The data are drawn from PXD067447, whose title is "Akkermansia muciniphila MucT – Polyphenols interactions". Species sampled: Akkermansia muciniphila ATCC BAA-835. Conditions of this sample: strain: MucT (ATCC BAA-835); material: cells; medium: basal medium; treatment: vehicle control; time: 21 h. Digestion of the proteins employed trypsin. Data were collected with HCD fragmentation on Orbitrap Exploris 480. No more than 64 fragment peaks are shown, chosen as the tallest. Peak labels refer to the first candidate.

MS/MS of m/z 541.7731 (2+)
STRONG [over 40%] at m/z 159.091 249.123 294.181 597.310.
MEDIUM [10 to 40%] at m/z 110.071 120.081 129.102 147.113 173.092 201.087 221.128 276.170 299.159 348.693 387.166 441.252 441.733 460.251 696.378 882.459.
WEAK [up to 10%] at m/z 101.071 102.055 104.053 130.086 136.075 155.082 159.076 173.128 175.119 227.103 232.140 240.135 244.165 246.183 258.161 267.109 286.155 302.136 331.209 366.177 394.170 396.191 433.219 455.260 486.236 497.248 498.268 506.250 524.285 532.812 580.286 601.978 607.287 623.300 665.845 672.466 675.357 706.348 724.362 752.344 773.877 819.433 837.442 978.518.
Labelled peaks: {"175.12": "y1 +R", "232.14": "y2 +G", "331.21": "y3 +V", "460.25": "y4 +E", "597.31": "y5 +H", "299.16": "y5^2", "696.38": "y6 +V", "348.69": "y6^2", "882.46": "y7 +W", "441.73": "y7^2", "506.25": "y8^2 +E", "201.09": "b2 +AE", "387.17": "b3 +W", "486.24": "b4 +V", "623.30": "b5 +H", "580.29": "y5-NH3", "433.22": "y7-NH3^2", "497.25": "y8-H2O^2", "173.09": "a2", "258.16": "int(WV-CO)", "267.11": "int(HE)", "286.16": "int(WV)", "366.18": "int(VHE)", "102.06": "E immonium", "110.07": "H immonium", "159.09": "W immonium"}
Match: AEWVHEVGR [very high, 99%]
Mods: none
Calculated mass: 1081.5305 Da
Explained intensity: 51%
Bond coverage: 8 of 8
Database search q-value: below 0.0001
Protein: Bifunctional chorismate mutase/prephenate dehydratase (Amuc_0009, B2UL67)
Species: Akkermansia muciniphila
Precursor neutral mass: 1081.532 Da
Residues the ladder does not order: none